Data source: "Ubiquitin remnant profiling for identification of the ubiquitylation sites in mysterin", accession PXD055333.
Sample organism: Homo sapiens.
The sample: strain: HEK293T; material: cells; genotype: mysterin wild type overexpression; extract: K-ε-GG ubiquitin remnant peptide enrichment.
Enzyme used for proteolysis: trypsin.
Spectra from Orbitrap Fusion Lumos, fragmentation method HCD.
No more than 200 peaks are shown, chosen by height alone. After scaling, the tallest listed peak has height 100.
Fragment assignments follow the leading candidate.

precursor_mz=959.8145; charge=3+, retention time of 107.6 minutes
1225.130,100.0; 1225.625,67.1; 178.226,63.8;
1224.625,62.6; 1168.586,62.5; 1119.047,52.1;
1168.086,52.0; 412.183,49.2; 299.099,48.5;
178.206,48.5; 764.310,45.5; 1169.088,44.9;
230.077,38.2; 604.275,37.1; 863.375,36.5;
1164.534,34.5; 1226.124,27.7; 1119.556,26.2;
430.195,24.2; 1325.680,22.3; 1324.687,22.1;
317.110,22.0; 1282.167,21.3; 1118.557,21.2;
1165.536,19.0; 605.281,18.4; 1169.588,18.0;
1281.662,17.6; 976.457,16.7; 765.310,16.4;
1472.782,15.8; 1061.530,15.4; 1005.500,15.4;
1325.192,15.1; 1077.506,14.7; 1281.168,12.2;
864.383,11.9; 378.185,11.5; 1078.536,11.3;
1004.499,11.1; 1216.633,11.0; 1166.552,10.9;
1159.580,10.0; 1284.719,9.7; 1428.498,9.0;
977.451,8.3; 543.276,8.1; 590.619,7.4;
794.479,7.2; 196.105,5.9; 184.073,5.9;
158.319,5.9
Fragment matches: 378.185 (y3 +C[Carbamidomethyl]AK), 604.275 (y5 +PE), 764.310 (y6 +C[Carbamidomethyl]), 863.375 (y7 +V), 976.457 (y8 +L), 1077.506 (y9 +T), 1164.534 (y10 +S), 1004.499 (y16^2+), 1118.557 (y18^2+ +DI), 1168.086 (y19^2+ +V), 1224.625 (y20^2+ +I), 1281.168 (y21^2+ +I), 230.077 (b2 +ND), 317.110 (b3 +S), 430.195 (b4 +I), 543.276 (b5 +I), 1324.687 (b12), 1159.580 (y19-NH3^2+), 299.099 (b3-H2O), 412.183 (b4-H2O), 605.281 (y5 iso1), 765.310 (y6 iso1), 864.383 (y7 iso1), 1165.536 (y10 iso1), 1168.586 (y19^2+ iso1), 1169.088 (y19^2+ iso2), 1169.588 (y19^2+ iso3), 1225.130 (y20^2+ iso1), 1225.625 (y20^2+ iso2), 1226.124 (y20^2+ iso3), 1281.662 (y21^2+ iso1), 1282.167 (y21^2+ iso2), 1325.680 (b12 iso1)
Candidate: NDSIIVDIFHGLFK[GG]STLVC[Carbamidomethyl]PEC[Carbamidomethyl]AK [0.99]
Chemical formula: C127H201N33O39S2
Intensity explained: 75%
Cleavages seen: 14 of 23
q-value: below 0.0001
Taxon: Homo sapiens